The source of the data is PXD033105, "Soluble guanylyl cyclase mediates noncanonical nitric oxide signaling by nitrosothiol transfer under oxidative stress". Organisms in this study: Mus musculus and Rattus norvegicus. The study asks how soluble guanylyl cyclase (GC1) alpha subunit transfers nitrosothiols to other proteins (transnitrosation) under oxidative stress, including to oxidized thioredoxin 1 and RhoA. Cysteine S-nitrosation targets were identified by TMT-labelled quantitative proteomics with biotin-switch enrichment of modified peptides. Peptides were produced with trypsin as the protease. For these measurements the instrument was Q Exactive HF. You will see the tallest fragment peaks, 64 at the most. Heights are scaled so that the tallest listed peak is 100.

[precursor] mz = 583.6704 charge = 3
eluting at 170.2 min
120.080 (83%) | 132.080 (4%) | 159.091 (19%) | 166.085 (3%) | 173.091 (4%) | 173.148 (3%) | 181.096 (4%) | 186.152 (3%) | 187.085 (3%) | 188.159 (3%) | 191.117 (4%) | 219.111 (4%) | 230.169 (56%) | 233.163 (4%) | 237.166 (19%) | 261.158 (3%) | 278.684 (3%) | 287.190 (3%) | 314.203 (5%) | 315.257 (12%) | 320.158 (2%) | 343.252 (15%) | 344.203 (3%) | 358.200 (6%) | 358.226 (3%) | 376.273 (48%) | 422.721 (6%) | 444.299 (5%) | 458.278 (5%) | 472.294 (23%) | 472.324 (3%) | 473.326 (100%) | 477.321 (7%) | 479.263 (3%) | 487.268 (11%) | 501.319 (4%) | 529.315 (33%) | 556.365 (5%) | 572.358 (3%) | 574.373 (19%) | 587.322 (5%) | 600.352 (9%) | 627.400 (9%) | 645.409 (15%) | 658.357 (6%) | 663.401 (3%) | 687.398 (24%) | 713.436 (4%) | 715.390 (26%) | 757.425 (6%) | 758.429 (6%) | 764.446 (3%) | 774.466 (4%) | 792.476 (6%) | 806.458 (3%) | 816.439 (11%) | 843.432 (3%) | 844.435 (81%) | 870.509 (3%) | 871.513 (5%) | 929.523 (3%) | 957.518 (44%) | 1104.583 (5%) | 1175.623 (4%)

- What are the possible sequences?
  1. [+229.1629]-LEGWELFATPK[+229.1629] 0.99

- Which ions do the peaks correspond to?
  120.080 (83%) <imm. F> | 132.080 (4%) <unknown> | 159.091 (19%) <imm. W> | 166.085 (3%) <unknown> | 173.091 (4%) <int. AT> | 173.148 (3%) <unknown> | 181.096 (4%) <unknown> | 186.152 (3%) <unknown> | 187.085 (3%) <unknown> | 188.159 (3%) <unknown> | 191.117 (4%) <int. FA-CO> | 219.111 (4%) <int. FA> | 230.169 (56%) <intact tag> | 233.163 (4%) <int. LF-CO> | 237.166 (19%) <y_2^2+> | 261.158 (3%) <int. LF> | 278.684 (3%) <y_3-H2O^2+> | 287.190 (3%) <unknown> | 314.203 (5%) <y_4-H2O^2+> | 315.257 (12%) <a_1> | 320.158 (2%) <int. FAT> | 343.252 (15%) <b_1> | 344.203 (3%) <unknown> | 358.200 (6%) <unknown> | 358.226 (3%) <unknown> | 376.273 (48%) <y_1> | 422.721 (6%) <unknown> | 444.299 (5%) <a_2> | 458.278 (5%) <unknown> | 472.294 (23%) <b_2> | 472.324 (3%) <unknown> | 473.326 (100%) <y_2> | 477.321 (7%) <unknown> | 479.263 (3%) <unknown> | 487.268 (11%) <unknown> | 501.319 (4%) <a_3> | 529.315 (33%) <b_3> | 556.365 (5%) <y_3-H2O> | 572.358 (3%) <unknown> | 574.373 (19%) <y_3> | 587.322 (5%) <unknown> | 600.352 (9%) <unknown> | 627.400 (9%) <y_4-H2O> | 645.409 (15%) <y_4> | 658.357 (6%) <unknown> | 663.401 (3%) <unknown> | 687.398 (24%) <a_4> | 713.436 (4%) <unknown> | 715.390 (26%) <b_4> | 757.425 (6%) <unknown> | 758.429 (6%) <unknown> | 764.446 (3%) <unknown> | 774.466 (4%) <y_5-H2O> | 792.476 (6%) <y_5> | 806.458 (3%) <unknown> | 816.439 (11%) <a_5> | 843.432 (3%) <unknown> | 844.435 (81%) <b_5> | 870.509 (3%) <unknown> | 871.513 (5%) <unknown> | 929.523 (3%) <a_6> | 957.518 (44%) <b_6> | 1104.583 (5%) <b_7> | 1175.623 (4%) <b_8>
Likely co-fragmented peptide: [+229.1629]-IDEAVLITWTK[+229.1629] [z=3] - b_2 458.278, y_2 477.321, b_3 587.322, b_4 658.357, y_3 663.401, b_5 757.425, y_4 764.446, b_6 870.509